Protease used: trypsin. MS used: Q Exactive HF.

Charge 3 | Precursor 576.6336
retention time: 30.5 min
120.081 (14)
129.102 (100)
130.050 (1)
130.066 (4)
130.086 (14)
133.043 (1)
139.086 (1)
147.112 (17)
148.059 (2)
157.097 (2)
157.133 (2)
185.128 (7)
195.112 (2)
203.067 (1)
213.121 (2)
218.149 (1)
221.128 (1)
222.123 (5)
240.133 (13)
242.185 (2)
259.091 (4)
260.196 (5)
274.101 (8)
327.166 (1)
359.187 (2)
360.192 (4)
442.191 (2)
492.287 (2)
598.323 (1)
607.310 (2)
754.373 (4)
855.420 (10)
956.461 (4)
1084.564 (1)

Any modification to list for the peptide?
The answer is no.

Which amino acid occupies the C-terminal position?
Residue: lysine (K).

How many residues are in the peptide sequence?
Its length is 15 residues.

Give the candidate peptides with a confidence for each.
EKSDAIKTTFDTMLK, probability 0.99

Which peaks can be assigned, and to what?
y1 = 147.11 | y2 = 260.20 | y4 = 492.29 | y5 = 607.31 | y6 = 754.37 | y7 = 855.42 | y8 = 956.46 | y9 = 1084.56 | y1-18 = 129.10 | y1-17 = 130.09 | y2-18 = 242.19 | b2-18 = 240.13 | b3-18 = 327.17 | b4-18 = 442.19 | int SDA = 274.10 | Imm-F = 120.08

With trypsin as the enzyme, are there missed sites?
2 skipped, after K2 and K7.

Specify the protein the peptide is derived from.
Venom Protein (A0A646QC78, Hemiscolopendra marginata), residues 155 to 169.